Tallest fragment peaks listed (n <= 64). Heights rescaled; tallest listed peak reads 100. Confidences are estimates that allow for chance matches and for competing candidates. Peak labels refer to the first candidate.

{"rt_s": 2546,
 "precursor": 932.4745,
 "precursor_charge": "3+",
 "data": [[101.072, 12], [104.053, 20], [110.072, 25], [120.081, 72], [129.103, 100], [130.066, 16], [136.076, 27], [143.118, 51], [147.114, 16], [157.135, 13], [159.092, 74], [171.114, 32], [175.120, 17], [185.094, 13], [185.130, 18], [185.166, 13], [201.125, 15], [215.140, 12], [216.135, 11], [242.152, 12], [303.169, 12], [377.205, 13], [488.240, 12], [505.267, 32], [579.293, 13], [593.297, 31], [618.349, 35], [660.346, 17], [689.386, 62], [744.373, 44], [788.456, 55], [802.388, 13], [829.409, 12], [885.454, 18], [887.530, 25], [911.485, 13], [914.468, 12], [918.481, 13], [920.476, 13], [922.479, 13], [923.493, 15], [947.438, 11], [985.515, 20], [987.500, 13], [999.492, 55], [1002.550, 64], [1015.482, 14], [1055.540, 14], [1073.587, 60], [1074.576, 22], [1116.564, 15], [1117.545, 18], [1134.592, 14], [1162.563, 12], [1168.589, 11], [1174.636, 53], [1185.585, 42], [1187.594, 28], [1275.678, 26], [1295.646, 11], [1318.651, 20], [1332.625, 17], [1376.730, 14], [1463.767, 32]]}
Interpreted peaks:
101.072,Q immonium
120.081,F immonium
129.103,y1-18
143.118,a2
147.114,y1
157.135,internal-AL-28
159.092,W immonium
171.114,b2
185.130,internal-AL
216.135,internal-SK
242.152,internal-LQ
303.169,internal-SSK
377.205,y3
488.240,y4-17
505.267,y4
593.297,b10^2+
618.349,y5
689.386,y6
788.456,y7
802.388,b14-18^2+
885.454,b8
887.530,y8
985.515,y9-17
999.492,b9
1002.550,y9
1073.587,y10
1174.636,y11
1185.585,b10
1275.678,y12
1332.625,b11
1376.730,y13
1463.767,y14
Sequences that fit:
1. AVSSKPEWNWFSTTTADVVALQETK - 99%
Molecular formula: C126H191N31O41 | Precursor mass error: +7.3 ppm | Intensity explained: 68% | Source protein: Exodeoxyribonuclease III (xth, Q726D2) | Residues: 15-39 | Stretches of unproven order: A1-V2, S3-W8, E23-T24

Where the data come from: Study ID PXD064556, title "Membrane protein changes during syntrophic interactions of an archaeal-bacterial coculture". Organisms in this study: Nitratidesulfovibrio vulgaris str. Hildenborough and Methanococcus maripaludis S2. The study examines how membrane proteins change when the methanogenic archaeon Methanococcus maripaludis grows in syntrophic coculture with the bacterium Desulfovibrio vulgaris. Monocultures of each partner and cocultures were grown anaerobically in CCMA medium to stationary phase, in 5 biological replicates each, and analysed by label-free proteomics. Experimental condition: material: whole cells; medium: CCMA medium, anaerobic, 37 °C; time: stationary phase. Cleavage enzyme: trypsin. MS/MS on Orbitrap Exploris 480, fragmentation by HCD.